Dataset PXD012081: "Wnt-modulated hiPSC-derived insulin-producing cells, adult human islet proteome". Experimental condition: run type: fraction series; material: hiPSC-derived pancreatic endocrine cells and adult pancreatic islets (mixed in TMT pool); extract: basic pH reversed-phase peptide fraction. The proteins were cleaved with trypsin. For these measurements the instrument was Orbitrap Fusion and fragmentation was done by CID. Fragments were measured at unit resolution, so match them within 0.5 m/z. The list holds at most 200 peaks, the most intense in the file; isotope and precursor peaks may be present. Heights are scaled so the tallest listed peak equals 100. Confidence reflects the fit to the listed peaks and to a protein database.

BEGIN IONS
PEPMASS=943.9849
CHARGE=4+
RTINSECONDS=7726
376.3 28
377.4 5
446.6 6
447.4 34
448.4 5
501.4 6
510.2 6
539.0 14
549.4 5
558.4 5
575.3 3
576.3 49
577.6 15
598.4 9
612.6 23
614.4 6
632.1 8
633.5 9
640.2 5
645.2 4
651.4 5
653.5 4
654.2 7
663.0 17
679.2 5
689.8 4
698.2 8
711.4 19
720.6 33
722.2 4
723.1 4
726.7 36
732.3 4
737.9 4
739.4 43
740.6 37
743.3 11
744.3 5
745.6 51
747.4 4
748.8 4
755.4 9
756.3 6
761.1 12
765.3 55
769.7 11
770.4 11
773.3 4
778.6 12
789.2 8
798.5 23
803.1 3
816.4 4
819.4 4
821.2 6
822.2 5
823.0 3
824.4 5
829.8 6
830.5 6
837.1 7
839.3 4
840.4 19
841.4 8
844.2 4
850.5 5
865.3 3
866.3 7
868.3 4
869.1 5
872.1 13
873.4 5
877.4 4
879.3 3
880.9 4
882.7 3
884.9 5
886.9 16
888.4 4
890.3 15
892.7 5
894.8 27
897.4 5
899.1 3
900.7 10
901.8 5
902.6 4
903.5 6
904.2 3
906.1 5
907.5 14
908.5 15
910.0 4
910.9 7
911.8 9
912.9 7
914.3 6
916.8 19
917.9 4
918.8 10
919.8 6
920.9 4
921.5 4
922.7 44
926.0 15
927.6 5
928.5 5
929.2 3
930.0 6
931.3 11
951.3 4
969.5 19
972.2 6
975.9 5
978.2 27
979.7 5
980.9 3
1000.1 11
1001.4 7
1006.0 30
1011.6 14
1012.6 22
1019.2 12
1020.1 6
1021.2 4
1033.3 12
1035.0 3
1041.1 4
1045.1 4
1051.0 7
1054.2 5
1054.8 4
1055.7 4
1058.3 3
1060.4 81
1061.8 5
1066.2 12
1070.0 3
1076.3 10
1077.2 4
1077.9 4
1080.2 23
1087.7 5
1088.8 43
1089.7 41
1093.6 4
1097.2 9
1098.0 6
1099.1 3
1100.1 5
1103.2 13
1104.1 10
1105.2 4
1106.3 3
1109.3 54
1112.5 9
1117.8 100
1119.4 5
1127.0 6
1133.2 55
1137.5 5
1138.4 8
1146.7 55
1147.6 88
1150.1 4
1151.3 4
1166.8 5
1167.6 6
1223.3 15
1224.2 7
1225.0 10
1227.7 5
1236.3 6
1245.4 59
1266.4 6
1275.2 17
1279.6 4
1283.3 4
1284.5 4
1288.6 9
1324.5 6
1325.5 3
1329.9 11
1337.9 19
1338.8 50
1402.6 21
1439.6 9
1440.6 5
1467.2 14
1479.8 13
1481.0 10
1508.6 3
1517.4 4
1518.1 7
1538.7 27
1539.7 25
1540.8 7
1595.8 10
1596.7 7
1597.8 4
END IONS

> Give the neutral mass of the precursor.
3771.910 Da, i.e. (m/z − 1.00728) × 4.

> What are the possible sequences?
C(+57.02)K(+229.16)LEEMGFTDVGPENK(+229.16)PVSVQETYEAK(+229.16)
Reliability: 0.90

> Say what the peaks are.
376.3 y1+; 377.4 y1+ M+1; 447.4 y2+; 448.4 y2+ M+1; 558.4 y3-H2O+; 576.3 y3+; 726.7 y15+++; 739.4 y4+; 745.6 y16+++; 770.4 b11++; 778.6 y17+++; 840.4 y5+; 841.4 y5+ M+1; 969.5 y6+; 1088.8 y15++; 1117.8 y16++; 1133.2 b26+++; 1147.6 b16++; 1225.0 y18++; 1245.4 b18++; 1275.2 y19++; 1329.9 b20-H2O++; 1338.8 b20++; 1402.6 b21++; 1467.2 b22++; 1479.8 y11+

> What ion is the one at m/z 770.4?
The ion at m/z 770.4 is b11++, corresponding to the first 11 residues (CKLEEMGFTDV), charge 2+.

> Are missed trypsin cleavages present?
1 (after K2).

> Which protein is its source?
Septin-10 (SEPTIN10, Q9P0V9), residues 325 to 351.